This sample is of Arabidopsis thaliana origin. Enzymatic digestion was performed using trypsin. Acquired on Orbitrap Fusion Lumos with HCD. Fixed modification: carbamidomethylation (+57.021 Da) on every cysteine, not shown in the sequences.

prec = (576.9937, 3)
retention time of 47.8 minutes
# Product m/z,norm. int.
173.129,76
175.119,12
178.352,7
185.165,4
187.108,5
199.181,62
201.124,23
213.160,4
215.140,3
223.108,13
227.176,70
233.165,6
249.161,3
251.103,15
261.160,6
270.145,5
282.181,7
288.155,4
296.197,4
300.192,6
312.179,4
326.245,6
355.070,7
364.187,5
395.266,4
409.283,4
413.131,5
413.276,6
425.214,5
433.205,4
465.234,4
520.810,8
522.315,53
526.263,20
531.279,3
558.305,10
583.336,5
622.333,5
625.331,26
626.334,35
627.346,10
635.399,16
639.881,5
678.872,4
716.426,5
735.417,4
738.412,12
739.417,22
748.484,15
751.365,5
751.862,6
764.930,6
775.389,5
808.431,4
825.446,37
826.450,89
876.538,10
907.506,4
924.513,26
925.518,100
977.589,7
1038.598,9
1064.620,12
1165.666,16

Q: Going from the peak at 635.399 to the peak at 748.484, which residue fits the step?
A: Subtraction gives 113.085, which matches the residue mass of leucine or isoleucine (L/I) (113.084).

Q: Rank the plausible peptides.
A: SISYITSTQLLPLHR, firm, 99%

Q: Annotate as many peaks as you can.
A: 173.129 [a2], 175.119 [y1], 201.124 [b2], 270.145 [b3-H2O], 288.155 [b3], 312.179 [y2], 364.187 [int(ISY)], 433.205 [b4-H2O], 465.234 [int(SYIT)], 522.315 [y4], 583.336 [y10++], 635.399 [y5], 639.881 [y11++], 748.484 [y6], 764.930 [y13++], 876.538 [y7], 977.589 [y8], 1064.620 [y9], 1165.666 [y10]
Likely interfering peptide: LLVSLVTSYR (2+), giving 227.176 [b2], 326.245 [b3], 413.276 [b4], 425.214 [y3], 526.263 [y4], 625.331 [y5], 738.412 [y6], 825.446 [y7], 924.513 [y8]